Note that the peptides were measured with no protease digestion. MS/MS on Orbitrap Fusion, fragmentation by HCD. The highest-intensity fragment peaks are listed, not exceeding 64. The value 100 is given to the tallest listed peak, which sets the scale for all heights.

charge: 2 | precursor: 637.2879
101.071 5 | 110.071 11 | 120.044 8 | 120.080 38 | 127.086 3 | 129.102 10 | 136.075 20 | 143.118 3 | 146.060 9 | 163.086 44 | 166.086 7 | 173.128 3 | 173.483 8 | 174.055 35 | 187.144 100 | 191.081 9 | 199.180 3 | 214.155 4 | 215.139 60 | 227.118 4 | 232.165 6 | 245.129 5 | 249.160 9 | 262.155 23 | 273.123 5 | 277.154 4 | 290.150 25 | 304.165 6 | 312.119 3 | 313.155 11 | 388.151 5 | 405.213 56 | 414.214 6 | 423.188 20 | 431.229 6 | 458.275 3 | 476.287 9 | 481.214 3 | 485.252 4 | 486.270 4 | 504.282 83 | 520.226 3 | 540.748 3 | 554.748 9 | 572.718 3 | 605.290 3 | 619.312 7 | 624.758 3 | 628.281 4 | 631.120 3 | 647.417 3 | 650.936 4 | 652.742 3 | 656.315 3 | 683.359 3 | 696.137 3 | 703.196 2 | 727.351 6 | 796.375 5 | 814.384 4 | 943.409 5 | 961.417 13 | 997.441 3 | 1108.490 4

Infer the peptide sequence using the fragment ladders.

Taking the precursor at m/z 637.2879 with its charge of 2+, we get a neutral mass of 1272.561 Da.

With a proton (1.007) as the starting point, the b ladder from the N-terminus reads:
b2 277.154: +276.147 = a gap (could be L/I + Y, in either order)
b3 414.214: +137.060 = H
b4 485.252: +71.038 = A
b6 656.315: +171.063 = a gap (could be G + N, in either order)
b7 727.351: +71.036 = A
b8 814.384: +87.033 = S
b9 961.417: +147.033 = M(+15.99)
b10 1108.490: +147.073 = F
Between the last b ion and the whole peptide (MH+ - H2O): 147.07 = F

These steps get as far as (276.147 Da)HA(171.063 Da)ASM[+15.9949]FF, leaving the gaps open.

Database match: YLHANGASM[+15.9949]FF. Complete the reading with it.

276.147: YL, 276.147 by calculation
171.063: NG, 171.064 by calculation
Peptide mass: 1272.560 Da (calculated).

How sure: 99%
What each peak is: 110.071 (imm H) | 120.080 (imm F) | 136.075 (imm Y) | 166.086 (y1) | 249.160 (a2) | 277.154 (b2) | 313.155 (y2) | 414.214 (b3) | 481.214 (b9²⁺) | 485.252 (b4) | 554.748 (b10²⁺) | 605.290 (precursor-CH4SO²⁺) | 628.281 (precursor-H2O²⁺) | 656.315 (b6) | 727.351 (b7) | 796.375 (b8-H2O) | 814.384 (b8) | 943.409 (b9-H2O) | 961.417 (b9) | 1108.490 (b10)